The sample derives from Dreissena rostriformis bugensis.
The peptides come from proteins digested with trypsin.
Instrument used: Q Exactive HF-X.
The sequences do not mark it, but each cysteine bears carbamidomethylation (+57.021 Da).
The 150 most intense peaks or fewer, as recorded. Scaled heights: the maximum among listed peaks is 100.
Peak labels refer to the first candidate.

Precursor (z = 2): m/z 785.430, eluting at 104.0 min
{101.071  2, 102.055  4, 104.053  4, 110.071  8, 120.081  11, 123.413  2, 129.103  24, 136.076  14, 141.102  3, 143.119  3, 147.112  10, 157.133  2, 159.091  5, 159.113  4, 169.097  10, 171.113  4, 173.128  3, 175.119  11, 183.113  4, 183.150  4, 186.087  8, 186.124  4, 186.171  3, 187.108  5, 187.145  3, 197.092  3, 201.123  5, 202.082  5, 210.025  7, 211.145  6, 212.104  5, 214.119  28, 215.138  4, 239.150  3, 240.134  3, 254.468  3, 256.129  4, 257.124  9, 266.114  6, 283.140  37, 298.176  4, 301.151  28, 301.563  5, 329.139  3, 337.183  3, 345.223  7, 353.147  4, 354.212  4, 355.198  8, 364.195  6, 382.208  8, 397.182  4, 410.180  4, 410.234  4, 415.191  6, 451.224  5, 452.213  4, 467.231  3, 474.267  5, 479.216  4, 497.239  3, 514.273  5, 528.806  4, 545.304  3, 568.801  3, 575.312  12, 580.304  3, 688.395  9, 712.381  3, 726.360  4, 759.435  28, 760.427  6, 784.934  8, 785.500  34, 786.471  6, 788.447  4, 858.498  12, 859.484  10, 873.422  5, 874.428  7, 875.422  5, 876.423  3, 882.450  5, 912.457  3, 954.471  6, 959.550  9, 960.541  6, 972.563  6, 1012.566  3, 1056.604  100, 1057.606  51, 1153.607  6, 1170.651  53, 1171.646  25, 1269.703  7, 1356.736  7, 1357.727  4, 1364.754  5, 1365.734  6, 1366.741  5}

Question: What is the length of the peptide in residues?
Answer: Peptide length = 15 residues.

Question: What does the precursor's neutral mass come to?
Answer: Applying (m/z − 1.00728) × 2 yields 1568.845 Da.

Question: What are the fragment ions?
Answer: 175.119 = y1, 345.223 = y3, 474.267 = y4, 575.312 = y5, 688.395 = y6, 759.435 = y7, 858.498 = y8, 959.550 = y9, 1056.604 = y10, 528.806 = y10++, 1170.651 = y11, 1269.703 = y12, 1356.736 = y13, 214.119 = b2, 301.151 = b3, 1153.607 = y11-NH3, 197.092 = b2-NH3, 283.140 = b3-H2O, 382.208 = b4-H2O, 497.239 = b5-NH3, 186.124 = a2, 143.119 = int VA-CO, 159.113 = int SV-CO, 169.097 = int SV-H2O, 171.113 = int VA, 173.128 = int TV-CO, 183.113 = int TV-H2O, 187.108 = int SV, 187.145 = int LT-CO, 201.123 = int TV, 202.082 = int NS, 212.104 = int NP, 215.138 = int LT, 298.176 = int PTV, 415.191 = int NSVN, 102.055 = E immonium, 1057.606 = y10 iso1, 1171.646 = y11 iso1

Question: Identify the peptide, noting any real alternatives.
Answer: VNSVNPTVALTELGR (confidence 99%)

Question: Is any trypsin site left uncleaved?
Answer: The peptide contains none.